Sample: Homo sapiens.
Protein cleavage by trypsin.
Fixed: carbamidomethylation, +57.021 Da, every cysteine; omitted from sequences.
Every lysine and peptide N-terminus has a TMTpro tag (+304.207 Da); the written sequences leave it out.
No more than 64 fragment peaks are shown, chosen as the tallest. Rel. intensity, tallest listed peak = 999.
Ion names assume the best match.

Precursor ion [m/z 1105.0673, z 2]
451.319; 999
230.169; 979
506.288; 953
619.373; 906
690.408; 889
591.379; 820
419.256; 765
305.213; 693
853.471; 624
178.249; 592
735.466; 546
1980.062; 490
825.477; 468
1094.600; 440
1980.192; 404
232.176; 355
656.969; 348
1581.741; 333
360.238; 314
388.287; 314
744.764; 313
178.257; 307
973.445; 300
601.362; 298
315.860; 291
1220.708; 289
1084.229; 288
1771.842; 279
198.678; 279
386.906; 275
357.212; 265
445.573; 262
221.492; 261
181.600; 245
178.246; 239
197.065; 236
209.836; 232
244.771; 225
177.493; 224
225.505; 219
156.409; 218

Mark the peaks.
whole tag: 305.213
b1: 419.256
y1: 451.319
b2: 506.288
a3: 591.379
b3-H2O: 601.362
b3: 619.373
b4: 690.408
y4: 735.466
a5: 825.477
b5: 853.471
y7: 1094.600
b12-CH4SO: 1581.741

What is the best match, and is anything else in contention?
NSIAYM(ox)DEETGNLK, probability 0.99

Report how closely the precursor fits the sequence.
m/z (calc) = 1105.0687; error = -1.3 ppm.

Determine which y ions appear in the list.
y1, y4 and y7.

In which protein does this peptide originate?
Collagen alpha-2(I) chain (COL1A2, P08123), residues 1274 to 1287.

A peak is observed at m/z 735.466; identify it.
Peak m/z 735.466 -> y4: the last 4 residues (GNLK), charge 1+.